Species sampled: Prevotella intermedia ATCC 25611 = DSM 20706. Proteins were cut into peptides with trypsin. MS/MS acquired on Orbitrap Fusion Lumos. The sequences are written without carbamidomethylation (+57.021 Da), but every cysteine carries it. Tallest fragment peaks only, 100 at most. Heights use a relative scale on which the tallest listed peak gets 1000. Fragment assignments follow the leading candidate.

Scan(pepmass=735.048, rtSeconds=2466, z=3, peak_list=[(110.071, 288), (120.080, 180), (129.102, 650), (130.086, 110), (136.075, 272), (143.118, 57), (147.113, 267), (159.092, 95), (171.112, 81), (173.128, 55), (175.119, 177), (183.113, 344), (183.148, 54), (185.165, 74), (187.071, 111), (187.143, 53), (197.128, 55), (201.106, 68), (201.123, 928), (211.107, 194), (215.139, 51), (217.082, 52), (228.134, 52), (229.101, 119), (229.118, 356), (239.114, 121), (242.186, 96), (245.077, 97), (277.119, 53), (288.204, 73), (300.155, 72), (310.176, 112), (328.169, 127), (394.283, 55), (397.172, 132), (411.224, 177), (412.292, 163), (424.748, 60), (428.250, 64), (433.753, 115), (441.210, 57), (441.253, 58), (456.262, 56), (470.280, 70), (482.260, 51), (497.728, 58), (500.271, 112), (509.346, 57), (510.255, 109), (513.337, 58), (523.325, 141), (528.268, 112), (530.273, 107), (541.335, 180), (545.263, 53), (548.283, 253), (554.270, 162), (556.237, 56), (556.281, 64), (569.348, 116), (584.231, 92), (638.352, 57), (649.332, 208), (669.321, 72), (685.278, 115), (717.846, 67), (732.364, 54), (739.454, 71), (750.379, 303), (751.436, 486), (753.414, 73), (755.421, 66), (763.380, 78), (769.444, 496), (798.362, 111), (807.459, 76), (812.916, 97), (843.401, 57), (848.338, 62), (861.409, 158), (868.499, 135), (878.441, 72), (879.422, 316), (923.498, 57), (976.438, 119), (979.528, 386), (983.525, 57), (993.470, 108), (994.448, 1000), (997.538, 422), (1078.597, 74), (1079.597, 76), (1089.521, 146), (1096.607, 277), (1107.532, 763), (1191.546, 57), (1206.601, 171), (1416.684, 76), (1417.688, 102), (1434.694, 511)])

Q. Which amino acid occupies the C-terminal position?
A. K, lysine.

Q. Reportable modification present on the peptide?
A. Modifications to report: none.

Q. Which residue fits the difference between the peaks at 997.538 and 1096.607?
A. The distance between the peaks is 99.069, which fits the residue mass of valine (V), 99.068.

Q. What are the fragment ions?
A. y1 147.11, y2 310.18, y3 411.22, y4 548.28, y5 649.33, y6 750.38, y7 879.42, y8 994.45, y8^2 497.73, y9 1107.53, y9^2 554.27, y10 1206.60, y11^2 669.32, y12 1434.69, y12^2 717.85, y16^2 923.50, b2 229.12, b5 528.27, b7 769.44, b8^2 433.75, b9 997.54, b10 1096.61, y1-H2O 129.10, y1-NH3 130.09, y4-H2O 530.27, y6-H2O 732.36, y7-H2O 861.41, y8-H2O 976.44, y9-H2O 1089.52, y9-H2O^2 545.26, y12-H2O 1416.68, b2-H2O 211.11, b4-H2O 397.17, b5-H2O 510.26, b6-H2O 638.35, b7-H2O 751.44, b8-H2O^2 424.75, b9-H2O 979.53, b10-H2O 1078.60, a2 201.12, a5 500.27, GL-CO internal 143.12, GL internal 171.11, EG internal 187.07, PM-CO internal 201.11, DE-CO internal 217.08, PM internal 229.10, TH internal 239.11, LK internal 242.19, DE internal 245.08, EGL internal 300.16, PMV internal 328.17, GLKI internal 412.29, EGLK internal 428.25, TTHT internal 441.21, IPMV internal 441.25, KIPM internal 470.28, PMVLD internal 556.28, H immonium 110.07, Y immonium 136.08, b10-H2O isotope 1079.60, y12-H2O isotope 1417.69

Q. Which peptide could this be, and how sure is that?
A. EVEGLKIPMVLDETTHTYK
Confidence in the match: secure

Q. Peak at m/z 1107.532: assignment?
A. The ion y9 accounts for m/z 1107.532: the last 9 residues (LDETTHTYK), charge 1+.

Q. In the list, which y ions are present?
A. y1, y2, y3, y4, y5, y6, y7, y8, y9, y10, y11, y12 and y16.

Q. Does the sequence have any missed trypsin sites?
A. 1 in total, after K6.

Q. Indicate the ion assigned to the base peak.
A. Ion: y8. m/z: 994.448. Corresponds to the last 8 residues (DETTHTYK), charge 1+.